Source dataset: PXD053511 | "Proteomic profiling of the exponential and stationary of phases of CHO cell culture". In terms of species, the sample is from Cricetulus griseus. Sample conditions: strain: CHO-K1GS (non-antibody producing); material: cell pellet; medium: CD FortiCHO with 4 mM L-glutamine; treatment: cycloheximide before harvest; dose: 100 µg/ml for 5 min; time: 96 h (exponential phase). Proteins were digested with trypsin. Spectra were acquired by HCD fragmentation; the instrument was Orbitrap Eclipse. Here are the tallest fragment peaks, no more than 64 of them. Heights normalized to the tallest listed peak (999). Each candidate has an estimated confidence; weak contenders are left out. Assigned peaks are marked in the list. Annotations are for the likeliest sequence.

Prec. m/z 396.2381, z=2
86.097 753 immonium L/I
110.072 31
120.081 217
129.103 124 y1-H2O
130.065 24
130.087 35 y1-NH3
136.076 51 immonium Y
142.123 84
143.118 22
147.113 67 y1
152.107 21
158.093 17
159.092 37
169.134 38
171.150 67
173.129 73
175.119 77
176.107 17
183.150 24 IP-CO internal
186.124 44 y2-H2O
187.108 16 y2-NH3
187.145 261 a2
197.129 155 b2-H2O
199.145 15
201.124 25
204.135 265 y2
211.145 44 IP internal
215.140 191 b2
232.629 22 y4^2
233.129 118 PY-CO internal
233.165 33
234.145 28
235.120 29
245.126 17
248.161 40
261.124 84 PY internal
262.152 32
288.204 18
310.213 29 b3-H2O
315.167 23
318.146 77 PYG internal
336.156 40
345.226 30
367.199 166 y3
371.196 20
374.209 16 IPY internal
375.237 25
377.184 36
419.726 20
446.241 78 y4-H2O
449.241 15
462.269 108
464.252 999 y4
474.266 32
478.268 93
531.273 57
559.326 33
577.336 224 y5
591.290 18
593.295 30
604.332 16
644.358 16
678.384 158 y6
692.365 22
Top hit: ITIPYGK
Confidence in the match: 0.99
Modified residues: none | Error: +3.5 ppm | Matched intensity: 71% | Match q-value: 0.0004 | Neutral mass: 790.462 Da